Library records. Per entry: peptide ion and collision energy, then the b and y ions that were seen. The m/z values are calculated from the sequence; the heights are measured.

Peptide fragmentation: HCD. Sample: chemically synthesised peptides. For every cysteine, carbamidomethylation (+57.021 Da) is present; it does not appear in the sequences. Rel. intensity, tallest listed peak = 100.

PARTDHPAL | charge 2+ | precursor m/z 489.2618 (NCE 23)
#1 m=169.097 h=9 b2
#2 m=300.192 h=66 y3
#3 m=339.670 h=7 b6(2+)
#4 m=388.196 h=18 b7(2+)
#5 m=423.714 h=100 b8(2+)
#6 m=437.251 h=5 y4
#7 m=541.273 h=13 b5
#8 m=678.332 h=97 b6

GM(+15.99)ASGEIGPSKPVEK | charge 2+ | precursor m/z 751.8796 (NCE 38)
#1 m=147.113 h=10 y1
#2 m=205.064 h=53 b2
#3 m=276.101 h=18 b3
#4 m=276.155 h=22 y2
#5 m=363.133 h=6 b4
#6 m=375.224 h=5 y3
#7 m=392.732 h=3 y7(2+)
#8 m=420.155 h=2 b5
#9 m=421.243 h=4 y8(2+)
#10 m=472.277 h=100 y4
#11 m=477.785 h=4 y9(2+)
#12 m=549.197 h=5 b6
#13 m=570.817 h=2 y11(2+)
#14 m=600.372 h=12 y5
#15 m=614.333 h=1 y12(2+)
#16 m=649.851 h=1 y13(2+)
#17 m=687.404 h=4 y6
#18 m=784.456 h=26 y7
#19 m=841.478 h=61 y8
#20 m=954.562 h=24 y9
#21 m=1083.604 h=4 y10
#22 m=1140.626 h=12 y11
#23 m=1227.658 h=10 y12
#24 m=1298.695 h=6 y13

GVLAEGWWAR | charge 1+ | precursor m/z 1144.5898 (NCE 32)
#1 m=175.119 h=43 y1
#2 m=246.156 h=8 y2
#3 m=270.181 h=15 b3
#4 m=341.218 h=8 b4
#5 m=432.235 h=9 y3
#6 m=470.261 h=3 b5
#7 m=527.282 h=15 b6
#8 m=618.315 h=6 y4
#9 m=675.336 h=100 y5
#10 m=713.362 h=18 b7
#11 m=804.379 h=6 y6
#12 m=875.416 h=4 y7
#13 m=899.441 h=8 b8
#14 m=970.478 h=5 b9
#15 m=988.500 h=4 y8

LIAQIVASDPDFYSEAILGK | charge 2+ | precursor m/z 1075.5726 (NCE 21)
#1 m=147.113 h=1 y1
#2 m=204.134 h=20 y2
#3 m=227.175 h=8 b2
#4 m=298.213 h=3 b3
#5 m=317.218 h=33 y3
#6 m=426.271 h=38 b4
#7 m=430.302 h=9 y4
#8 m=501.340 h=7 y5
#9 m=539.355 h=54 b5
#10 m=630.382 h=3 y6
#11 m=638.424 h=57 b6
#12 m=709.461 h=48 b7
#13 m=717.414 h=8 y7
#14 m=796.493 h=24 b8
#15 m=862.941 h=3 y16(2+)
#16 m=880.477 h=6 y8
#17 m=911.520 h=51 b9
#18 m=926.970 h=13 y17(2+)
#19 m=962.489 h=23 y18(2+)
#20 m=1019.031 h=1 y19(2+)
#21 m=1027.546 h=4 y9
#22 m=1123.599 h=2 b11
#23 m=1239.626 h=100 y11
#24 m=1270.668 h=3 b12
#25 m=1354.652 h=49 y12
#26 m=1433.731 h=5 b13
#27 m=1441.685 h=74 y13
#28 m=1512.722 h=81 y14
#29 m=1520.763 h=2 b14
#30 m=1611.790 h=62 y15
#31 m=1649.806 h=3 b15
#32 m=1720.843 h=5 b16
#33 m=1724.874 h=16 y16
#34 m=1833.927 h=9 b17
#35 m=1923.970 h=2 y18
#36 m=1947.011 h=6 b18

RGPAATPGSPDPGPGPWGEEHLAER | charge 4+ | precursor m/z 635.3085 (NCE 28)
#1 m=175.119 h=3 y1
#2 m=277.656 h=3 b6(2+)
#3 m=313.174 h=2 y5(2+)
#4 m=354.693 h=3 b8(2+)
#5 m=375.199 h=5 y3
#6 m=377.696 h=2 y6(2+)
#7 m=382.220 h=2 b4
#8 m=398.209 h=6 b9(2+)
#9 m=442.217 h=1 y7(2+)
#10 m=446.735 h=1 b10(2+)
#11 m=453.257 h=9 b5
#12 m=459.890 h=12 y12(3+)
#13 m=470.728 h=2 y8(2+)
#14 m=478.897 h=3 y13(3+)
#15 m=488.283 h=2 y4
#16 m=504.249 h=2 b11(2+)
#17 m=511.248 h=78 y14(3+)
#18 m=549.590 h=4 y15(3+)
#19 m=552.775 h=1 b12(2+)
#20 m=554.305 h=52 b6
#21 m=563.767 h=1 y9(2+)
#22 m=581.941 h=31 y16(3+)
#23 m=610.952 h=7 y17(3+)
#24 m=612.294 h=7 y10(2+)
#25 m=625.342 h=3 y5
#26 m=640.805 h=4 y11(2+)
#27 m=662.310 h=20 y19(3+)
#28 m=689.331 h=31 y12(2+)
#29 m=708.379 h=11 b8
#30 m=717.842 h=20 y13(2+)
#31 m=754.384 h=2 y6
#32 m=766.368 h=100 y14(2+)
#33 m=795.411 h=49 b9
#34 m=823.882 h=9 y15(2+)
#35 m=872.408 h=18 y16(2+)
#36 m=915.924 h=2 y17(2+)
#37 m=940.448 h=4 y8
#38 m=944.435 h=2 y18(2+)
#39 m=992.961 h=4 y19(2+)
#40 m=1007.490 h=15 b11
#41 m=1223.580 h=2 y10
#42 m=1280.602 h=1 y11

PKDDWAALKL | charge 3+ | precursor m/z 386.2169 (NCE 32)
#1 m=132.102 h=8 y1
#2 m=171.095 h=1 b3(2+)
#3 m=187.144 h=1 y3(2+)
#4 m=222.663 h=2 y4(2+)
#5 m=226.155 h=15 b2
#6 m=228.608 h=8 b4(2+)
#7 m=258.181 h=1 y5(2+)
#8 m=260.197 h=100 y2
#9 m=321.648 h=12 b5(2+)
#10 m=341.182 h=13 b3
#11 m=357.166 h=4 b6(2+)
#12 m=373.281 h=24 y3
#13 m=392.685 h=1 b7(2+)
#14 m=444.318 h=34 y4
#15 m=456.209 h=26 b4
#16 m=515.355 h=16 y5
#17 m=642.288 h=6 b5
#18 m=713.325 h=4 b6
#19 m=784.362 h=2 b7

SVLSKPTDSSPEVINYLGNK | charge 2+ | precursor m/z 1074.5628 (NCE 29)
#1 m=147.113 h=4 y1
#2 m=187.108 h=33 b2
#3 m=261.156 h=7 y2
#4 m=300.192 h=32 b3
#5 m=318.177 h=28 y3
#6 m=387.224 h=39 b4
#7 m=431.261 h=18 y4
#8 m=515.319 h=10 b5
#9 m=594.325 h=14 y5
#10 m=664.341 h=4 b13(2+)
#11 m=708.367 h=25 y6
#12 m=713.419 h=4 b7
#13 m=777.904 h=4 b15(2+)
#14 m=817.407 h=10 y15(2+)
#15 m=821.452 h=16 y7
#16 m=828.446 h=13 b8
#17 m=859.436 h=6 b16(2+)
#18 m=881.455 h=17 y16(2+)
#19 m=920.520 h=7 y8
#20 m=924.971 h=13 y17(2+)
#21 m=981.513 h=13 y18(2+)
#22 m=1002.510 h=11 b10
#23 m=1146.615 h=23 y10
#24 m=1228.606 h=3 b12
#25 m=1233.647 h=6 y11
#26 m=1320.679 h=15 y12
#27 m=1327.674 h=8 b13
#28 m=1435.706 h=6 y13
#29 m=1440.758 h=9 b14
#30 m=1536.754 h=5 y14
#31 m=1633.807 h=100 y15
#32 m=1761.902 h=4 y16

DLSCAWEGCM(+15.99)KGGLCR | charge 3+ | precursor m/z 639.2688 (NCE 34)
#1 m=175.119 h=44 y1
#2 m=229.118 h=80 b2
#3 m=316.150 h=11 b3
#4 m=335.150 h=10 y2
#5 m=448.234 h=9 y3
#6 m=499.222 h=8 y8(2+)
#7 m=505.255 h=20 y4
#8 m=527.733 h=58 y9(2+)
#9 m=562.277 h=100 y5
#10 m=592.254 h=46 y10(2+)
#11 m=685.294 h=66 y11(2+)
#12 m=690.372 h=34 y6
#13 m=720.813 h=66 y12(2+)
#14 m=800.828 h=23 y13(2+)
#15 m=837.407 h=16 y7
#16 m=997.438 h=7 y8
#17 m=1054.459 h=36 y9
#18 m=1183.502 h=27 y10
#19 m=1369.581 h=9 y11

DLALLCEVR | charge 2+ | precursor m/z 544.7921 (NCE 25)
#1 m=175.119 h=7 y1
#2 m=229.118 h=59 b2
#3 m=274.187 h=6 y2
#4 m=300.155 h=86 b3
#5 m=338.676 h=8 y5(2+)
#6 m=395.218 h=12 y6(2+)
#7 m=403.230 h=8 y3
#8 m=413.239 h=34 b4
#9 m=430.737 h=20 y7(2+)
#10 m=487.279 h=2 y8(2+)
#11 m=526.324 h=9 b5
#12 m=563.261 h=66 y4
#13 m=676.345 h=100 y5
#14 m=686.354 h=1 b6
#15 m=789.429 h=61 y6
#16 m=815.397 h=1 b7
#17 m=860.466 h=69 y7
#18 m=914.465 h=1 b8